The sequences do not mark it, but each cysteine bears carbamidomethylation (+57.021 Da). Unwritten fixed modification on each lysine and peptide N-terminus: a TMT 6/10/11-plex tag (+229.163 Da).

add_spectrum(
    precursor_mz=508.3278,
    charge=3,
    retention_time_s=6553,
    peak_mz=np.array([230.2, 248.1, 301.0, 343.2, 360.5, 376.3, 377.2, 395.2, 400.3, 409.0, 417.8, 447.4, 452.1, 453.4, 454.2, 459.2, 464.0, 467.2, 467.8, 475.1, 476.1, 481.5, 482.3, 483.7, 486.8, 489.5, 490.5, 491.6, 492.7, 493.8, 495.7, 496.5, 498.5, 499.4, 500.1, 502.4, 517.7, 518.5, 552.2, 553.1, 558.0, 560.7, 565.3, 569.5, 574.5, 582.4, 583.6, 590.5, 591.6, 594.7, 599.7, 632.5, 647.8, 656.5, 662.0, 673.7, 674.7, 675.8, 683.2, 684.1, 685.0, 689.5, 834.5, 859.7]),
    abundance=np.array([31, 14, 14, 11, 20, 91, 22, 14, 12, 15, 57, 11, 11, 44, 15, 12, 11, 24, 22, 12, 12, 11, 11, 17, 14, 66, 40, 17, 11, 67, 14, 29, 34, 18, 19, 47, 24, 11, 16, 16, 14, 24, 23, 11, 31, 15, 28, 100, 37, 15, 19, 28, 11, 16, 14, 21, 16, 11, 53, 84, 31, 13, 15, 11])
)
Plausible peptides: {"RLTFSVTLK": "99%"}
Modifications: only the fixed ones; Precursor error: -2.1 ppm; Bonds covered: 6 of 8; Taxon: Homo sapiens; Precursor neutral mass: 1521.962 Da
Peak annotations:
mz,ion
301.0,b(3)^2
376.3,y(1)
377.2,y(1) iso1
417.8,b(5)^2
489.5,y(2)
502.4,precursor-H2O^3
569.5,y(8)^2
574.5,b(8)^2
590.5,y(3)
591.6,y(3) iso1
689.5,y(4)
834.5,b(5)

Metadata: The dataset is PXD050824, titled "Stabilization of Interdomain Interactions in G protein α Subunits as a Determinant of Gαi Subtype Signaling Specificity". Origin (species): Homo sapiens. Proteins were cut into peptides with trypsin. Acquisition: CID on Orbitrap Fusion. Fragment m/z values are accurate only to about 0.5.